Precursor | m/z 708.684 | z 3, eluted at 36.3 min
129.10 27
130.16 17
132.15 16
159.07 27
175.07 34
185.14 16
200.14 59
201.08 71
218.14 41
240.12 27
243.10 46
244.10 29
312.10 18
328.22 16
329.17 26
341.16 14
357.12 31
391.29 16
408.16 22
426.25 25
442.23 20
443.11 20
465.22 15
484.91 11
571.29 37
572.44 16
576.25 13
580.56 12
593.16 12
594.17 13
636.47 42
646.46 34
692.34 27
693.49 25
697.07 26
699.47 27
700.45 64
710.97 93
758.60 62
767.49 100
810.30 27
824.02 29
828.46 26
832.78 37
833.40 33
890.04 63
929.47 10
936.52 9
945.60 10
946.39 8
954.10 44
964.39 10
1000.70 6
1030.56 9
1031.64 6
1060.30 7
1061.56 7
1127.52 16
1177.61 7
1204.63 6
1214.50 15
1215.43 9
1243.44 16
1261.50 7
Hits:
  (ac)-AKVTEKETTFNELMNQQA (70%)
  AK(ac)VTEKETTFNELMNQQA (15%)
  something unlisted (15%)
The doubt is over which residue is modified.
Precursor neutral mass: 2123.030 Da
Explained peaks, assuming the first: 200.14 is y2-H2O, 218.14 is y2, 328.22 is y3-H2O, 329.17 is y3-NH3, 341.16 is b3, 442.23 is b4 or y4-H2O, 571.29 is b5, 572.44 is b5 13C, 580.56 is b10-H2O^2+, 636.47 is b16^3+, 646.46 is b11^2+, 699.47 is b6, 710.97 is b12^2+, 758.60 is b13-H2O^2+, 767.49 is b13^2+, 824.02 is b14-H2O^2+, 828.46 is b7, 832.78 is b14^2+, 833.40 is y7, 890.04 is b15^2+, 929.47 is b8, 954.10 is b16^2+, 1030.56 is b9, 1031.64 is b9 13C, 1177.61 is b10

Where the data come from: Proteins were proteolysed with trypsin. Note that the data were acquired on Orbitrap Fusion with HCD fragmentation. Fragment m/z values are accurate only to about 0.5.